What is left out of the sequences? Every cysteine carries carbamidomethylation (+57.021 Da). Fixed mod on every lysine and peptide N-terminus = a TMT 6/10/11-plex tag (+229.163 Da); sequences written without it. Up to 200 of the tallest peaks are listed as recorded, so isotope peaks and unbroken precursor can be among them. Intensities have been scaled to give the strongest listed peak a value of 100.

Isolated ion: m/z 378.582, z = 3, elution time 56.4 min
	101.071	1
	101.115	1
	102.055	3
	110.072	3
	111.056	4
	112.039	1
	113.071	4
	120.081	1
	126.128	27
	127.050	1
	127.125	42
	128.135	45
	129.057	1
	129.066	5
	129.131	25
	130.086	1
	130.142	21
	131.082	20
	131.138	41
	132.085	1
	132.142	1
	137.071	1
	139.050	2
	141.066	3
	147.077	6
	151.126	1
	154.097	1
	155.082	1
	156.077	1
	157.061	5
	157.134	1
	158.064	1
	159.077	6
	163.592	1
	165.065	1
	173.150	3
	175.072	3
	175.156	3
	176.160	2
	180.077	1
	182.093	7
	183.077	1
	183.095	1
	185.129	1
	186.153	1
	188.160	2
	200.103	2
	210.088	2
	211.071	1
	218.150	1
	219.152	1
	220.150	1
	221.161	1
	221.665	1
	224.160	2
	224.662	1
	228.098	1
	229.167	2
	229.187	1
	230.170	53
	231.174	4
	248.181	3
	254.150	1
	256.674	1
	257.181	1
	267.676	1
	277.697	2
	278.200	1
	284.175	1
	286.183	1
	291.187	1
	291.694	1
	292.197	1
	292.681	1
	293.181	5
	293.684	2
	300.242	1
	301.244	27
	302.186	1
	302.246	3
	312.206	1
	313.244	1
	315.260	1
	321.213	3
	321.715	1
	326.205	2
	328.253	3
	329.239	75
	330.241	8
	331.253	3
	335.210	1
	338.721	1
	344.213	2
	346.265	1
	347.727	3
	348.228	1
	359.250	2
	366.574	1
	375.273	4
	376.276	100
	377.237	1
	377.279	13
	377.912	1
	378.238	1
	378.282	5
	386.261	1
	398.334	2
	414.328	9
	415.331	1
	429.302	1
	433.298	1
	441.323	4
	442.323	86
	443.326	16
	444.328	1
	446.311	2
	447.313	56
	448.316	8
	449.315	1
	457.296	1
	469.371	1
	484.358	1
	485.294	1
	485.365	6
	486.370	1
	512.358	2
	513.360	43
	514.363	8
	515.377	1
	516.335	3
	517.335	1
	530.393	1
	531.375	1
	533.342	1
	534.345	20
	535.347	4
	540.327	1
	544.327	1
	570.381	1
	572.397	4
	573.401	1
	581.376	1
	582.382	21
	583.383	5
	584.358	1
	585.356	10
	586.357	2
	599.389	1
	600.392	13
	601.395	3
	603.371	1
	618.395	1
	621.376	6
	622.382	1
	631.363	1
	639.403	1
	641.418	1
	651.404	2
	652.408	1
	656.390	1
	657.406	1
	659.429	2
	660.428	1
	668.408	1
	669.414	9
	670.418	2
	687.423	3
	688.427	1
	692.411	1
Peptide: VLASSAK (0.99)
Intensity explained: 87%
Protein's organism: Felis catus
Measured neutral mass: 1132.724 Da
Stretches of unproven order: none
Interpreted peaks:
376.276,y1 +K
447.313,y2 +A
224.160,y2^2
534.345,y3 +S
267.676,y3^2
621.376,y4 +S
692.411,y5 +A
329.239,b1 +V
442.323,b2 +L
513.360,b3 +A
600.392,b4 +S
687.423,b5 +S
359.250,y1-NH3
429.302,y2-H2O
516.335,y3-H2O
603.371,y4-H2O
302.186,y4-H2O^2
582.382,b4-H2O
669.414,b5-H2O
301.244,a1
414.328,a2
485.365,a3
572.397,a4
659.429,a5
131.082,internal-AS-CO
141.066,internal-AS-H2O
147.077,internal-SS-CO
157.061,internal-SS-H2O
157.134,internal-LA-CO
159.077,internal-AS
175.072,internal-SS
185.129,internal-LA
230.170,intact tag
126.128,tag reporter
127.125,tag reporter
128.135,tag reporter
129.131,tag reporter
130.142,tag reporter
131.138,tag reporter
132.085,internal-AS-CO M+1
132.142,tag reporter M+1
158.064,internal-SS-H2O M+1
224.662,y2^2 M+1
231.174,intact tag M+1
302.246,a1 M+1
330.241,b1 M+1
377.279,y1 M+1
378.282,y1 M+2
415.331,a2 M+1
443.326,b2 M+1
444.328,b2 M+2
448.316,y2 M+1
449.315,y2 M+2
486.370,a3 M+1
514.363,b3 M+1
517.335,y3-H2O M+1
535.347,y3 M+1
573.401,a4 M+1
583.383,b4-H2O M+1
601.395,b4 M+1
622.382,y4 M+1
660.428,a5 M+1
670.418,b5-H2O M+1
688.427,b5 M+1

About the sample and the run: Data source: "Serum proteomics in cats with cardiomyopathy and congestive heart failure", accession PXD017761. Species sampled: Felis catus. Sample conditions: material: serum. The digest was prepared with trypsin. MS used: Q Exactive.